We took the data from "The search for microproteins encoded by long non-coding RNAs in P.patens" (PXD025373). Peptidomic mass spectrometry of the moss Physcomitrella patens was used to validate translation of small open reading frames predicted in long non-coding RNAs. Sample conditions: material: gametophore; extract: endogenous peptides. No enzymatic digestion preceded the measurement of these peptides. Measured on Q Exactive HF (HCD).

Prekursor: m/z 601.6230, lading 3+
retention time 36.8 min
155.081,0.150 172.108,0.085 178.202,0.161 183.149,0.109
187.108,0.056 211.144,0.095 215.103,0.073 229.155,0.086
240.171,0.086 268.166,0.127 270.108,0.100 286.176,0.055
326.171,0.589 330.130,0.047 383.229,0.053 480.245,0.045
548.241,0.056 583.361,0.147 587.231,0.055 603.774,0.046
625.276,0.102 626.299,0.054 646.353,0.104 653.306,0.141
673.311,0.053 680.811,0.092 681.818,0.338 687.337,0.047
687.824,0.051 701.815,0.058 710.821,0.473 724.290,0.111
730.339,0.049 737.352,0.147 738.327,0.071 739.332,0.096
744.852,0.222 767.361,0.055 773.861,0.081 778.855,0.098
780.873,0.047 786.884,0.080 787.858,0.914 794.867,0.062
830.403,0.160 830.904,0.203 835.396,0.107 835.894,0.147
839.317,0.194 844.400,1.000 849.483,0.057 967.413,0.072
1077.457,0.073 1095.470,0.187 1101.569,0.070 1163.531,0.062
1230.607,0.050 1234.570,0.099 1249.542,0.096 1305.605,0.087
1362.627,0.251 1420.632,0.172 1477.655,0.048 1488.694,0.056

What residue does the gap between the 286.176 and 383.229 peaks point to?
The difference is 97.053, which corresponds to proline (P), residue mass 97.053.

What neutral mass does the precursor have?
1801.847 Da = 3 × (m/z − 1.00728).

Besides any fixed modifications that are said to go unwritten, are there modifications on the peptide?
No reportable modification.

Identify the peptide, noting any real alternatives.
VDDQEHDKQPLDPGLP, 99%

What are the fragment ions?
internal PG 155.081 | a2 187.108 | y2-H2O 211.144 | b2 215.103 | y2 229.155 | y3-H2O 268.166 | internal DPG 270.108 | y3 286.176 | internal PLD 326.171 | b3 330.130 | y4 383.229 | y5-H2O 480.245 | b9^2+ 548.241 | b5 587.231 | b11^2+ 653.306 | b12-H2O^2+ 701.815 | b12^2+ 710.821 | b6 724.290 | b14-H2O^2+ 778.855 | b14^2+ 787.858 | b15-H2O^2+ 835.396 | b15-NH3^2+ 835.894 | b7 839.317 | b15^2+ 844.400 | b8 967.413 | b9-H2O 1077.457 | b9 1095.470 | b11 1305.605 | b12 1420.632